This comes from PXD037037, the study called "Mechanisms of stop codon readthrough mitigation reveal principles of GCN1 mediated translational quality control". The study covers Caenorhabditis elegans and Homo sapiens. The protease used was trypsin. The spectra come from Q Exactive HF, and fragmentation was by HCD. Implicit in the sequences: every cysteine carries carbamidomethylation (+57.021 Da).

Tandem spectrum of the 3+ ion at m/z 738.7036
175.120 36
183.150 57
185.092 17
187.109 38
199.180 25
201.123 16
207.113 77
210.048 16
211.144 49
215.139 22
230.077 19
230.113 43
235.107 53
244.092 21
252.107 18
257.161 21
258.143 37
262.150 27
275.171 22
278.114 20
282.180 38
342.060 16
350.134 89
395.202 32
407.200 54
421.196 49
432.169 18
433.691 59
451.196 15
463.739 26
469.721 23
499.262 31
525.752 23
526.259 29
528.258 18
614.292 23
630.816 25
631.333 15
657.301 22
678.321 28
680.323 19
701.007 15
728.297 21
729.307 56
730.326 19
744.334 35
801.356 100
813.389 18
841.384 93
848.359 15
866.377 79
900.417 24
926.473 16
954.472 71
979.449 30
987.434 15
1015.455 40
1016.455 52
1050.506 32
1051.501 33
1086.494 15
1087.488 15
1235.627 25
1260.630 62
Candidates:
  LPSEHNYIPIAIHDDSHQK | 99%
Monoisotopic mass: 2213.0865 Da | Mass error: +1.1 ppm | Matched intensity: 54% | Cleavages seen: 13 of 18 | Protein match: ZM domain-containing protein (hpo-34, K8FDY0) | Position in protein: 1026-1044 | Measured neutral mass: 2213.089 Da | Order not shown by the fragments: S3-N6, S16-H17, Q18-K19
Fragment ions:
mz,ion
183.150,a2
185.092,PS internal
211.144,b2
252.107,HN internal
257.161,y2-H2O
258.143,y2-NH3
275.171,y2
278.114,NY internal
282.180,PIA internal
395.202,y3-NH3
421.196,b7(2+)
433.691,y7(2+)
451.196,PSEH internal
499.262,y4
525.752,y9(2+)
526.259,b9(2+)
528.258,HNYI internal
614.292,y5
630.816,y11(2+)
678.321,b6
701.007,y18(3+)
728.297,PSEHNY internal
729.307,y6
813.389,a7
841.384,b7
848.359,y7-H2O
866.377,y7
926.473,a8
954.472,b8
979.449,y8
1050.506,y9
1051.501,y9 M+1
1235.627,b11
1260.630,y11